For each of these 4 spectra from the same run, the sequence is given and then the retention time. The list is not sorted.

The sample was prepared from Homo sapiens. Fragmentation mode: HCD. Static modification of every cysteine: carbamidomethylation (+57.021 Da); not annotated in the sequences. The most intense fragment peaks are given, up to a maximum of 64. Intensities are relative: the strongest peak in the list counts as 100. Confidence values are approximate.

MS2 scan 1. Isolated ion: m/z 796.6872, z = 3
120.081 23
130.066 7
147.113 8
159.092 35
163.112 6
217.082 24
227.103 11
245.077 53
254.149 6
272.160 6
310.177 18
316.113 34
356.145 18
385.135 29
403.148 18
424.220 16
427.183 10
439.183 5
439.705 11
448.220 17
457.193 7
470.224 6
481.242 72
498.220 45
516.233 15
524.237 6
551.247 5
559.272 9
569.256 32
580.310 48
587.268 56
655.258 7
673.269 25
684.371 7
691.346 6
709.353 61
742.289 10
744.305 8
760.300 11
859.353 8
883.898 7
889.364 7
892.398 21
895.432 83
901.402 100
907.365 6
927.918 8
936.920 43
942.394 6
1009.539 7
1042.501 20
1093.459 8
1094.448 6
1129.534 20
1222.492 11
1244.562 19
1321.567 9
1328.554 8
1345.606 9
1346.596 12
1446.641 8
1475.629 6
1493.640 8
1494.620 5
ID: DEASLAPEETTDSFWEVGNYK, 99%
Peak annotations: y15++ = 901.40; y7 = 895.43; y4 = 481.24; y6 = 709.35; b6 = 587.27; b2 = 245.08; y5 = 580.31; b5-H2O = 498.22; y16++ = 936.92; imm. W = 159.09; b3 = 316.11; b6-H2O = 569.26; b4-H2O = 385.14; int(PEETTD) = 673.27; a2 = 217.08; imm. F = 120.08; y15-H2O++ = 892.40; y8 = 1042.50; y9 = 1129.53; y10 = 1244.56; b4 = 403.15; int(PEE) = 356.15; y2 = 310.18; y7++ = 448.22; y3 = 424.22; b5 = 516.23; int(PE) = 227.10; y7-NH3++ = 439.71; int(APEE) = 427.18; a6 = 559.27; y11 = 1345.61; b14 = 1493.64; y1 = 147.11; y16-H2O++ = 927.92; b13-H2O = 1328.55; int(PEET) = 457.19; y6-H2O = 691.35; int(ASL) = 272.16; b14-H2O = 1475.63; int(ASL-H2O) = 254.15
tR = 53.6 min

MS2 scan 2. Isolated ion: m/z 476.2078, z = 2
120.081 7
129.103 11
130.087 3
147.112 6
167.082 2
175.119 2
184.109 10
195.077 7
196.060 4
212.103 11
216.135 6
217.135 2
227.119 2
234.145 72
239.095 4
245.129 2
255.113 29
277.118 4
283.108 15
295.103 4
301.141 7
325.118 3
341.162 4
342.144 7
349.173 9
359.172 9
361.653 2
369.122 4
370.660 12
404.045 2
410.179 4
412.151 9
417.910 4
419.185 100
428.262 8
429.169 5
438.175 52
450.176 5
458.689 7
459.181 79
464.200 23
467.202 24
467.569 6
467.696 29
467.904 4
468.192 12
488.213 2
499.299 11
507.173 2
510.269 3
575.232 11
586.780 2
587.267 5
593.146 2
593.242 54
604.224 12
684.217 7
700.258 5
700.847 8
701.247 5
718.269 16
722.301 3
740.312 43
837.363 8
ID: NPFEDDSK, 99%
Peak annotations: y7++ = 419.19; y2 = 234.15; y5 = 593.24; y6 = 740.31; p-NH3++ = 467.70; p-H2O++ = 467.20; y4 = 464.20; b6 = 718.27; int(PFEDD) = 604.22; y6++ = 370.66; y5-H2O = 575.23; b2 = 212.10; y1-H2O = 129.10; a2 = 184.11; b3 = 359.17; y3 = 349.17; y7 = 837.36; b3-NH3 = 342.14; imm. F = 120.08; b2-NH3 = 195.08; y1 = 147.11; y2-H2O = 216.14; b6-H2O = 700.26; b6-NH3 = 701.25; y7-H2O++ = 410.18; b3-H2O = 341.16; int(FE) = 277.12; y6-H2O = 722.30; y1-NH3 = 130.09; int(FEDD) = 507.17; b4 = 488.21; y6-H2O++ = 361.65; int(PF-CO) = 217.14; int(PF) = 245.13
tR = 25.6 min

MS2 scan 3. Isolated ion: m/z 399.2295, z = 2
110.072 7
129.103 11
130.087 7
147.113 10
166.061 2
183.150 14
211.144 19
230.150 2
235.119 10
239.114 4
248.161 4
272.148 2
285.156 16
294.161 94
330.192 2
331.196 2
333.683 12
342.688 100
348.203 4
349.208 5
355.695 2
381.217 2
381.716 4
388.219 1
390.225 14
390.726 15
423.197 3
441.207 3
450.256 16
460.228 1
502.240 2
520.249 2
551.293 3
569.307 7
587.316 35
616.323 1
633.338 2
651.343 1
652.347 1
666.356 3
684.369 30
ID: LPHTTTK, 99%
Peak annotations: y6++ = 342.69; y5++ = 294.16; y5 = 587.32; y6 = 684.37; b2 = 211.14; y5-H2O++ = 285.16; y4 = 450.26; p-H2O++ = 390.23; a2 = 183.15; y6-H2O++ = 333.68; y1-H2O = 129.10; y1 = 147.11; int(PH) = 235.12; imm. H = 110.07; y1-NH3 = 130.09; y5-H2O = 569.31; y3 = 349.21; b3 = 348.20; int(HT) = 239.11; y2 = 248.16; y6-H2O = 666.36; int(HTTT) = 441.21; b6-H2O = 633.34; y3-H2O = 331.20; y2-H2O = 230.15; b3-H2O = 330.19; b6 = 651.34
tR = 13.5 min

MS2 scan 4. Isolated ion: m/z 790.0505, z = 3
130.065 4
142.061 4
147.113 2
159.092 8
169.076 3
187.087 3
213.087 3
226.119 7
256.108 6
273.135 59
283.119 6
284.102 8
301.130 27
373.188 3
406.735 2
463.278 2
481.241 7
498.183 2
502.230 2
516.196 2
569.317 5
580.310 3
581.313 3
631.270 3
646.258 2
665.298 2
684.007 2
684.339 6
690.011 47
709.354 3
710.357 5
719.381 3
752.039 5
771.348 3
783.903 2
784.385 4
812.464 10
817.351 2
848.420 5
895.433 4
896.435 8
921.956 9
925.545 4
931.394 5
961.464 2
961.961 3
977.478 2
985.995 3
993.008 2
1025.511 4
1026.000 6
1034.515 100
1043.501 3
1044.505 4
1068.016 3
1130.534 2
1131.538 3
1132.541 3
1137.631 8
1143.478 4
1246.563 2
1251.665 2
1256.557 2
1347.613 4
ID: NWPQFEEWNPDLPHTTTKK, 99%
Peak annotations: y17++ = 1034.52; a2 = 273.14; y17+++ = 690.01; b2 = 301.13; y7 = 812.46; y15++ = 921.96; y10 = 1137.63; imm. W = 159.09; b2-NH3 = 284.10; int(PQ) = 226.12; y17-NH3++ = 1026.00; b2-H2O = 283.12; y10++ = 569.32; y14++ = 848.42; y18+++ = 752.04; b7 = 931.39; y8 = 925.55; p-NH3+++ = 784.39; y17-H2O++ = 1025.51; int(PQFEE) = 631.27; int(PD) = 213.09; y16++ = 986.00; y12++ = 719.38; int(PQF) = 373.19; int(PQFEEW) = 817.35; y16-NH3++ = 977.48; y8++ = 463.28; int(PQFE) = 502.23; y11 = 1251.67; y1 = 147.11; y7++ = 406.74; y13++ = 783.90
tR = 46.7 min